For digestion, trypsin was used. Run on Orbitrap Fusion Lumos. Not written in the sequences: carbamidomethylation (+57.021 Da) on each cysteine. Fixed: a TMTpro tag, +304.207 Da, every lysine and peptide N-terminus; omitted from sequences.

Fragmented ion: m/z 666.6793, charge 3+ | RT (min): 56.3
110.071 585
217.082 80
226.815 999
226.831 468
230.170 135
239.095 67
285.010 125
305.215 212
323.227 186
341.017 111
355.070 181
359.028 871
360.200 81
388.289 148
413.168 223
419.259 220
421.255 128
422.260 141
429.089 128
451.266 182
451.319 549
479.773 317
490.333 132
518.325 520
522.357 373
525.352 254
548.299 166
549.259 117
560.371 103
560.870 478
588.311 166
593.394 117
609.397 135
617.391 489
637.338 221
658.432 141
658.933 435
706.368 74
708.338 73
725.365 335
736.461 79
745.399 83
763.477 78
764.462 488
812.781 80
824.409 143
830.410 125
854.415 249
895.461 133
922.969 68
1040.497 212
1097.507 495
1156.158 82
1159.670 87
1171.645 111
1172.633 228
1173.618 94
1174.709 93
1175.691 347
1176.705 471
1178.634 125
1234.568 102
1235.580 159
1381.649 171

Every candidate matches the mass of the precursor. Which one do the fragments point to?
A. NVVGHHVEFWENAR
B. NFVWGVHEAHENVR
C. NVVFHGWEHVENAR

C. The matched b and y ions number 5 for A, 4 for B and 16 for C.

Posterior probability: 0.99
Matched peaks: Imm-H at 110.07, tag ion at 305.22, y(3) at 360.20, b(1) at 419.26, b(5)++ at 451.27, b(6)++ at 479.77, a(2) at 490.33, b(2) at 518.33, y(9)++ at 549.26, y(5) at 588.31, b(3) at 617.39, b(8)++ at 637.34, y(6)-NH3 at 708.34, y(6) at 725.37, b(4) at 764.46, y(7) at 854.42, y(8) at 1040.50, y(9) at 1097.51, y(10) at 1234.57, y(11) at 1381.65